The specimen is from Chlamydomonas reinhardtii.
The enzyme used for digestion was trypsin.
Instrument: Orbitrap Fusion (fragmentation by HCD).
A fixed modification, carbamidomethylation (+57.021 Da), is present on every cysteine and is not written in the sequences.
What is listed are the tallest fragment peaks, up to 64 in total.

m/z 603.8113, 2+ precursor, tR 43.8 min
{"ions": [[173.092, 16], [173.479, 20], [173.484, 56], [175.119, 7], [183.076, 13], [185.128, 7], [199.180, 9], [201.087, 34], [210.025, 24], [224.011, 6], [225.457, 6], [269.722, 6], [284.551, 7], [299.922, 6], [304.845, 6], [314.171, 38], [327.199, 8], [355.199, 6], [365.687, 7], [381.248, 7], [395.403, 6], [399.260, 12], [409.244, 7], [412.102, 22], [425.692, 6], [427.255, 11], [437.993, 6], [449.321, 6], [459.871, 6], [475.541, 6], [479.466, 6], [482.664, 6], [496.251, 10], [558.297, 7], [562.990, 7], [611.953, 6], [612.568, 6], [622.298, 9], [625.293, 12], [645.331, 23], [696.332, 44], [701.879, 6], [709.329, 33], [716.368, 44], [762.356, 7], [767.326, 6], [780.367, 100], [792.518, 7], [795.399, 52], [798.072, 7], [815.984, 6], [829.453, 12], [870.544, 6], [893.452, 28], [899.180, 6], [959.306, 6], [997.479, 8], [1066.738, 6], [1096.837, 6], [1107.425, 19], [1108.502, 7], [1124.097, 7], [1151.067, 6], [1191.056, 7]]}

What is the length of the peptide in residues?
Its length is 11 residues.

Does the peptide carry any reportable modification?
Yes, it is modified: oxidation on M9.

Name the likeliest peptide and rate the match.
EALIASTAM[Oxidation]QR
Match probability: 99%

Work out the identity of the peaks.
- y7+, 780.367
- y7-CH4SO+, 716.368
- b3+, 314.171
- b2+, 201.087
- y6+, 709.329
- y8+, 893.452
- y6-CH4SO+, 645.331
- a2+, 173.092
- b2-H2O+, 183.076
- y8-CH4SO+, 829.453
- a4+, 399.260
- b4+, 427.255
- y5+, 622.298
- y1+, 175.119
- y5-CH4SO+, 558.297
- y7-H2O+, 762.356
- b4-H2O+, 409.244